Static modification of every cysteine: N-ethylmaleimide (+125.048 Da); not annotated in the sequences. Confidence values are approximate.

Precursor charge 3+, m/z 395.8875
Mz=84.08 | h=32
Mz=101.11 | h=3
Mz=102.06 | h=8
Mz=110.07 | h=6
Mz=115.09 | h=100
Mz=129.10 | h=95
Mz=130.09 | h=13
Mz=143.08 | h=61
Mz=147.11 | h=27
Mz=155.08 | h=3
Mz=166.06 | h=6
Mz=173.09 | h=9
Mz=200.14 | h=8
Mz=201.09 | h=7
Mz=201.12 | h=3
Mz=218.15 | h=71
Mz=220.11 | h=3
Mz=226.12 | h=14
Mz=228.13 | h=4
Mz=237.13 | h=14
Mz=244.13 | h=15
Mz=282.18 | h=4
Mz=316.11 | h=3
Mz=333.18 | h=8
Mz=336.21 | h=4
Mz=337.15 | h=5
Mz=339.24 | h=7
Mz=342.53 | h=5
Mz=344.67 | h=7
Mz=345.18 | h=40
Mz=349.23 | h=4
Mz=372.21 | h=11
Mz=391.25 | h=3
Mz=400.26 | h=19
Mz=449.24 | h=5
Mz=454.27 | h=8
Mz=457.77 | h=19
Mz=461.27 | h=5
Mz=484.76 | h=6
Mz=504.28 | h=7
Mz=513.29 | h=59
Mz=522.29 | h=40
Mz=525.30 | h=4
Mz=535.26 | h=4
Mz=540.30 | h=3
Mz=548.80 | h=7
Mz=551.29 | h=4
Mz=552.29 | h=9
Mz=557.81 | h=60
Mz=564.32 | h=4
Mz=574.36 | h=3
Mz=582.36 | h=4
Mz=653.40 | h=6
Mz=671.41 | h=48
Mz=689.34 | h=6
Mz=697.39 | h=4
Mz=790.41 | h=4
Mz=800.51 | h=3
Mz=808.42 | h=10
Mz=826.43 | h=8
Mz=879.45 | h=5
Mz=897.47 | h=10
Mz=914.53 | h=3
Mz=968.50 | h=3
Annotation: 147.11 y1 +K, 218.15 y2 +A, 333.18 y3 +D, 461.27 y4 +K, 574.36 y5 +L, 671.41 y6 +P, 336.21 y6²⁺, 400.26 y7²⁺ +K, 914.53 y8 +D, 457.77 y8²⁺, 522.29 y9²⁺ +E, 557.81 y10²⁺ +A, 372.21 y10³⁺, 143.08 b2 +AA, 968.50 b9, 484.76 b9²⁺, 129.10 y1-H2O, 130.09 y1-NH3, 200.14 y2-H2O, 201.12 y2-NH3, 653.40 y6-H2O, 391.25 y7-H2O²⁺, 513.29 y9-H2O²⁺, 548.80 y10-H2O²⁺, 115.09 a2, 244.13 a3, 173.09 internal AE-CO, 201.09 internal AE, 316.11 internal AED, 339.24 internal KPL, 454.27 internal DKPL, 525.30 internal PLKDA, 84.08 Imm-K-NH3, 101.11 Imm-K, 102.06 Imm-E
Best candidate: AAEDKPLKDAK
P(correct): 0.99
Mods: none; Formula: C51H88N14O18; Theoretical neutral mass: 1184.6401 Da; Mass error: +0.5 ppm; Precursor neutral mass: 1184.641 Da; Stretches of unproven order: none

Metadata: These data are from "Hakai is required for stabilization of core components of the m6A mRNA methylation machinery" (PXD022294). Organism(s): Drosophila melanogaster. Proteolytic enzyme: trypsin. Instrument = Q Exactive Plus; fragmentation = HCD.